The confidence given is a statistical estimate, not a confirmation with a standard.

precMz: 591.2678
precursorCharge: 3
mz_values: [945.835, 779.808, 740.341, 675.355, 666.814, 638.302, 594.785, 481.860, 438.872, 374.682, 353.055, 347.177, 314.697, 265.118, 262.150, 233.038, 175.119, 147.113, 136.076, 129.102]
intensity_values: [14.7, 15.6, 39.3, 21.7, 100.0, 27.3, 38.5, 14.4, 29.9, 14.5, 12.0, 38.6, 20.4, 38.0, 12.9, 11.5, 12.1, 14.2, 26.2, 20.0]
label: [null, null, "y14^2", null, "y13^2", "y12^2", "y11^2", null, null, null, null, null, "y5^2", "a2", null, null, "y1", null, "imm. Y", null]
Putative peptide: EYFGSGGESDDSRPIR
Confidence: 0.90
Modifications: none
Precursor error: +0.4 ppm
Bonds covered: 6 of 15
Taxon: Flavobacterium johnsoniae
Neutral mass: 1770.782 Da
Order not fixed by the main ion series: E1-Y2, G6-D11, S12-I15

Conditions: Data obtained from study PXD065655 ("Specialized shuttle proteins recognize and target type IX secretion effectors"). organism=Flavobacterium johnsoniae. Sample conditions: strain: CJ1827 (streptomycin-resistant derivative of ATCC 17061); material: cell lysate; medium: Casitone Yeast Extract (CYE); extract: anti-GFP co-immunoprecipitation after DSSO cross-linking. Proteolysis was carried out with trypsin. Spectra from Q Exactive Plus. Fragments with a clear isotope pattern were recalculated as singly charged ions.